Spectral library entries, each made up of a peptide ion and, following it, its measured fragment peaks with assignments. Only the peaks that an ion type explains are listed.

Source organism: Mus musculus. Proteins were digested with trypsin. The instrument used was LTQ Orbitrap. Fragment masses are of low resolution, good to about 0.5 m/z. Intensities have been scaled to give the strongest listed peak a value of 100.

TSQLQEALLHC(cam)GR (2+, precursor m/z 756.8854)
317.12 5 [b3]
392.20 33 [y3]
393.09 4 [y3 iso1]
430.18 5 [b4]
529.12 100 [y4]
540.29 3 [b5-H2O]
558.22 3 [b5]
598.94 21 [y10(2+)]
642.22 68 [y5]
643.26 11 [y5 iso1]
662.78 15 [y11(2+)]
669.30 6 [b6-H2O]
687.11 4 [b6]
738.31 14 [y6-NH3]
747.84 42 [precursor-H2O(2+)]
826.34 49 [y7]
827.33 18 [y7 iso1]
853.27 8 [b8-H2O]
937.28 3 [y8-H2O]
938.30 3 [y8-NH3]
955.35 46 [y8]
956.42 12 [y8 iso1]
984.36 12 [b9]
1065.32 4 [y9-H2O]
1066.41 8 [y9-NH3]
1067.47 3 [y9-NH3 iso1]
1083.32 32 [y9]
1084.41 19 [y9 iso1]
1121.39 26 [b10]
1122.49 12 [b10 iso1]
1196.34 15 [y10]
1197.38 5 [y10 iso1]
1281.46 9 [b11]
Reliability: 99%